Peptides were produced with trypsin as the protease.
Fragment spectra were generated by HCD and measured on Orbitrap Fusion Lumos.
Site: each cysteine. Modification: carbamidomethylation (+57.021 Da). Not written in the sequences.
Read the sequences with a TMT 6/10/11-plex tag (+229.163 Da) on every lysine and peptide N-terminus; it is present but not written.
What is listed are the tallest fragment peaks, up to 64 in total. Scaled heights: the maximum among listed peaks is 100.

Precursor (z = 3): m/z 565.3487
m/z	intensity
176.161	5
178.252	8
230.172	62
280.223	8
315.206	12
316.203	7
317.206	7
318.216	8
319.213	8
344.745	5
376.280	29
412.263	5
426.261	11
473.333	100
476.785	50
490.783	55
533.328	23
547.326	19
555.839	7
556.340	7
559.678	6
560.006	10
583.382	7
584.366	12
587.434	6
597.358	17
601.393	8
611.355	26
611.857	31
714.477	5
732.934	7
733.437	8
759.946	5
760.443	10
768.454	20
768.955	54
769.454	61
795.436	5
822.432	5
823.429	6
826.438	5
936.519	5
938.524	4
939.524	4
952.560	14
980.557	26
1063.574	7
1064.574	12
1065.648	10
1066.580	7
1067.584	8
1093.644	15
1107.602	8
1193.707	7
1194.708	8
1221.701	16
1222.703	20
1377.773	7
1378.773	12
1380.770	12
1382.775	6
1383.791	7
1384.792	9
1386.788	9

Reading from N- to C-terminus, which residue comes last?
Lysine, symbol K.

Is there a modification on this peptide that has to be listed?
Yes - dioxidation on M3.

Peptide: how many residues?
A total of 8 residues.

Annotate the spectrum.
473.333 -> y2 | 230.172 -> cleaved tag | 490.783 -> b4++ | 611.857 -> b6++ isotope | 376.280 -> y1 | 980.557 -> b4 | 611.355 -> b6++ | 1222.703 -> b6 isotope | 547.326 -> b5++ | 1221.701 -> b6 | 1093.644 -> b5 | 952.560 -> a4 | 584.366 -> y3-NH3 | 426.261 -> b3++ | 1065.648 -> a5 | 1107.602 -> y7 | 601.393 -> y3 | 1194.708 -> a6 isotope | 1193.707 -> a6 | 583.382 -> y3-H2O | 559.678 -> precursor-NH3+++ | 587.434 -> b1 | 344.745 -> b2++ | 714.477 -> y4

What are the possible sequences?
1) KTM[Dioxidation]EIQPK	highly likely, 90%

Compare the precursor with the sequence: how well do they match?
The m/z should be 565.3424 in theory, so the error is +11.2 ppm.

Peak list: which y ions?
y1, y2, y3, y4 and y7.

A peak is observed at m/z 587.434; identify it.
Identity of m/z 587.434: b1 - the first residue (K), charge 1+.